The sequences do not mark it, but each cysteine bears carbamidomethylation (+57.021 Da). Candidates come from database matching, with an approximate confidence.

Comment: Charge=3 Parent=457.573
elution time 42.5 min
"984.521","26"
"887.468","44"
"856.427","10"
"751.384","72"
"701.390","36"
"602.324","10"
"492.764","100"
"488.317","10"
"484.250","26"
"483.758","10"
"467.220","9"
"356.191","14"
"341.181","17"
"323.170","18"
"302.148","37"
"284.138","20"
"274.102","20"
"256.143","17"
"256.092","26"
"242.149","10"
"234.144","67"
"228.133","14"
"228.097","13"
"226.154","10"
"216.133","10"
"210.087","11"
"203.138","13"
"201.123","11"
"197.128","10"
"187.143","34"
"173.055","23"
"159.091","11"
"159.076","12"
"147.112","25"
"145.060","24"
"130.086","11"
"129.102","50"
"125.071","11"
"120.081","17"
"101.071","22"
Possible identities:
* N(deam)GTLPWVRPDSK | high, 95%
Formula: C61H95N17O19; Monoisotopic mass: 1369.6990 Da; Share of listed intensity explained: 66%; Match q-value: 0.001; Source protein: S-adenosylmethionine synthase (LOC116303936, A0A6P8IT70); Residues whose order the peaks leave open: N1-G2, R8-D10
Annotated peaks: 492.764 y8^2+, 751.384 int PWVRPD, 234.144 y2, 129.102 y1-H2O, 887.468 y7, 701.390 y6, 984.521 y8, 256.092 b3-H2O, 147.112 y1, 145.060 a2, 173.055 b2, 274.102 b3, 284.138 int PW, 256.143 int PW-CO, 159.076 int GT, 130.086 y1-NH3, 159.091 Imm-W, 216.133 y2-H2O, 483.758 y8-H2O^2+, 602.324 y5

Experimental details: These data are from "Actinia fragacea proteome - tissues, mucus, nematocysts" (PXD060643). The sample material stems from Actinia fragacea. Conditions of this sample: extract: SDT buffer protein extract, trypsin digest. Peptides were produced with trypsin as the protease. Measured on Q Exactive HF (HCD).